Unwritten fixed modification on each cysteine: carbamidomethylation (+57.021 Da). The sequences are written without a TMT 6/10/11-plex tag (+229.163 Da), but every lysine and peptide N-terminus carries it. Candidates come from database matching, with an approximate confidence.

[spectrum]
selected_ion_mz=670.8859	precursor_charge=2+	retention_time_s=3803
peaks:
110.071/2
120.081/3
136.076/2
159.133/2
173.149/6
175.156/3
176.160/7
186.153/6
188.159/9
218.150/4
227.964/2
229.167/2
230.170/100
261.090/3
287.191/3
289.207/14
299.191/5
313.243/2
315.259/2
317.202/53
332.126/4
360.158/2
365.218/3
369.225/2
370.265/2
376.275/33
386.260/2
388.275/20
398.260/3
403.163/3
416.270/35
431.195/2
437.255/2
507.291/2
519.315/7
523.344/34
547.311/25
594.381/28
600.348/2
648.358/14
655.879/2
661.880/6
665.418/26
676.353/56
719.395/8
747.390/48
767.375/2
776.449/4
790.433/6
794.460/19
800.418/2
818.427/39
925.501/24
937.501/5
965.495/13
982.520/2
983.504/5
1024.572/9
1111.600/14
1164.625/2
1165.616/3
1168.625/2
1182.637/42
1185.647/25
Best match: SVMEAAFK - 0.99
PTMs: only the fixed ones
Elemental formula: C55[13C]8H103N11[15N]2O16S
Matched intensity: 80%
Cleavages seen: 7 of 7
Protein: Myosin heavy chain 95F (jar, Q01989)
Position in protein: 1122-1129
Order not shown by the fragments: none
Peak labels:
376.275: y1
523.344: y2
594.381: y3
665.418: y4
794.460: y5
925.501: y6
1024.572: y7
317.202: b1
416.270: b2
547.311: b3
676.353: b4
747.390: b5
818.427: b6
965.495: b7
776.449: y5-H2O
398.260: b2-H2O
800.418: b6-H2O
289.207: a1
388.275: a2
519.315: a3
648.358: a4
719.395: a5
790.433: a6
937.501: a7
661.880: parent-H2O²⁺
261.090: int. ME
332.126: int. MEA
360.158: int. VME
403.163: int. MEAA
431.195: int. VMEA
120.081: imm. F
230.170: whole tag

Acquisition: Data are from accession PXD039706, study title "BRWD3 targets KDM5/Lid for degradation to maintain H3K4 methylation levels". Organism(s): Drosophila melanogaster. The study asks how the Cul4-DDB1 substrate receptor BRWD3 controls H3K4 methylation in Drosophila. Anti-HA immunoprecipitates from embryos expressing BRWD3-HA and from Oregon-R control embryos (three biological replicates each) were TMT-labelled, pooled and analysed together to find BRWD3 interactors. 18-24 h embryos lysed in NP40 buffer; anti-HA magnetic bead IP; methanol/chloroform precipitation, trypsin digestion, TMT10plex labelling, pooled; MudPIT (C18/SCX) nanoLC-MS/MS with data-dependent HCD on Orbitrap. Digestion of the proteins employed trypsin. Data were collected with HCD fragmentation on Orbitrap Fusion.